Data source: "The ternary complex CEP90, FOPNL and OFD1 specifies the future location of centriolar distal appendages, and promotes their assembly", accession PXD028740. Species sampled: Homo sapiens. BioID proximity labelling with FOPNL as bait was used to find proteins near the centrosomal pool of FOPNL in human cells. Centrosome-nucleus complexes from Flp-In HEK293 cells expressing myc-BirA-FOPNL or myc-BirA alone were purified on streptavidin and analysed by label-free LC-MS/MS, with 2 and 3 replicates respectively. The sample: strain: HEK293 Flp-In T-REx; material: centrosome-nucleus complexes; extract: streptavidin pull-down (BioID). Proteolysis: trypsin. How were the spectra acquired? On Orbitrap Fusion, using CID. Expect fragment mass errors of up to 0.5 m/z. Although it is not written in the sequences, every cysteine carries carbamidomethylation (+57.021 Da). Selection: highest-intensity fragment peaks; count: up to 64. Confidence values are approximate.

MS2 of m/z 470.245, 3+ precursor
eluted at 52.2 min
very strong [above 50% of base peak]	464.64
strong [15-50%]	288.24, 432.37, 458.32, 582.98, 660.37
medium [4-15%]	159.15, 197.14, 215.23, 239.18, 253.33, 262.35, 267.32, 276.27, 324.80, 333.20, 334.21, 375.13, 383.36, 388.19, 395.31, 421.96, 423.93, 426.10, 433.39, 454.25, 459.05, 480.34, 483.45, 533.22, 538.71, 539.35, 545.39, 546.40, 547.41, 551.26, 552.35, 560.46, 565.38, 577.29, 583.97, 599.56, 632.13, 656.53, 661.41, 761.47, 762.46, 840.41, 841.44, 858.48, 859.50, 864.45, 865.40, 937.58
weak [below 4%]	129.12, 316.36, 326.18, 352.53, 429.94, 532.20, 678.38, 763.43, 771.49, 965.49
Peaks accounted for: imm W at 159.15, b6(2+) at 276.27, b7(2+) at 324.80, y2 at 333.20, b8(2+) at 375.13, b9-H2O(2+) at 423.93, y7(2+) at 429.94, y3 at 432.37, b5 at 454.25, prec-H2O(3+) at 464.64, b11(2+) at 538.71, y4 at 545.39, b6 at 551.26, b6 iso1 at 552.35, b12(2+) or y11-H2O(2+) at 632.13, y5 at 660.37, y5 iso1 at 661.41, y6 at 761.47, y6 iso1 at 762.46, y7 at 858.48, b9 at 864.45, y8-H2O at 937.58
Candidates, best first:
  GATHSPPTDLVWK [0.99]
Molecular formula: C64H97N17O19
Theoretical neutral mass: 1407.7147 Da
Bonds covered: 7 of 12
From protein: Prelamin-A/C (LMNA, P02545)
Location: 503-515
Specificity: one end was not made by the enzyme